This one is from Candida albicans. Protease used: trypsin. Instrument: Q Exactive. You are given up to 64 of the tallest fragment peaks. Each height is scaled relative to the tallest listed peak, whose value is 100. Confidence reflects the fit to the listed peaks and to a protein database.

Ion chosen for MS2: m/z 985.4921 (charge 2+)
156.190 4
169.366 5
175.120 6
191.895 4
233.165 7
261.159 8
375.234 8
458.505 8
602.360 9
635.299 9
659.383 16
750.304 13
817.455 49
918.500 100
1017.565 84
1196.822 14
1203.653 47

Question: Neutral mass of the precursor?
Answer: First m/z − 1.00728, then × 2: 1968.970 Da.

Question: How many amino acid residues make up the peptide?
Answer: Length: 18 residues.

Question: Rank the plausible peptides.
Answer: LFYDNNWVTGTGGGISIR - 0.99

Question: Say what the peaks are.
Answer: y1 175.120, a2 233.165, b2 261.159, y3 375.234, y6 602.360, y7 659.383, b6-NH3 750.304, y9 817.455, y10 918.500, y11 1017.565, y12 1203.653

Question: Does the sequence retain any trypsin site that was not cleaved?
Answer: None were missed.